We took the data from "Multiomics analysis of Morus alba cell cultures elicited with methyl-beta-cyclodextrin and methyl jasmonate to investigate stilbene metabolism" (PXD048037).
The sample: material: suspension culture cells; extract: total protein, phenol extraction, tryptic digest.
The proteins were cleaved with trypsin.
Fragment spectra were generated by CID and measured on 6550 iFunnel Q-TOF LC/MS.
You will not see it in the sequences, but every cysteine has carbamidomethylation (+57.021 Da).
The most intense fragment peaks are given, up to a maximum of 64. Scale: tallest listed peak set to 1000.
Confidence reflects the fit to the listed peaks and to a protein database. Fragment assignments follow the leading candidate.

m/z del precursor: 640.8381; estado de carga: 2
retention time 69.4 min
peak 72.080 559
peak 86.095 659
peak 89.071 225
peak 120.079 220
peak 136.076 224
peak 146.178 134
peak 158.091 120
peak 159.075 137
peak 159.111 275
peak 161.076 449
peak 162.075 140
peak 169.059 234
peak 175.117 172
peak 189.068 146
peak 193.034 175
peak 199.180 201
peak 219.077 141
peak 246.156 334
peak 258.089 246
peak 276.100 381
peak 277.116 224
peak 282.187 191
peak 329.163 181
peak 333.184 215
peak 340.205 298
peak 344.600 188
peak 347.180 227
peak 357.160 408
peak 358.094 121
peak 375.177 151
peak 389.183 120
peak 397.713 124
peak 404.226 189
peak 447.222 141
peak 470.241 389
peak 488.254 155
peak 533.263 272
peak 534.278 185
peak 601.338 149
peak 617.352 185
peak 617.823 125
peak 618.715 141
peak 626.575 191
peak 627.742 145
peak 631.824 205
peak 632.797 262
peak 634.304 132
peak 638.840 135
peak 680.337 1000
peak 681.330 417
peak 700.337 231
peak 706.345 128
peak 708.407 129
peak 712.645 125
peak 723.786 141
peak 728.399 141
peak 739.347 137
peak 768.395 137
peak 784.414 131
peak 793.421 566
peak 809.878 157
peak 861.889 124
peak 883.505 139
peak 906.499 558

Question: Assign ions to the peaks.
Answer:
680.337,y6
86.095,imm L/I
793.421,y7
72.080,imm V
906.499,y8
161.076,a2
357.160,b4-H2O
470.241,b5-H2O
276.100,b3
246.156,y2
533.263,y5
258.089,b3-H2O
277.116,internal-FE
120.079,imm F
333.184,y3
631.824,prec-H2O++
404.226,y4
175.117,y1
488.254,b5
375.177,b4
601.338,b6
189.068,b2
219.077,internal-MS
159.075,internal-AS
158.091,y1-NH3

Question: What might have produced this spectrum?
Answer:
  GMSVLIFEASAR (99%)

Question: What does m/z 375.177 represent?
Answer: The peak at m/z 375.177 is assigned to b4, which represents the first 4 residues (GMSV), charge 1+.

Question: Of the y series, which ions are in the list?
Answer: y1, y2, y3, y4, y5, y6, y7 and y8.

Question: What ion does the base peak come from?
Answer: m/z: 680.337 | Ion: y6 | Description: the last 6 residues (FEASAR), charge 1+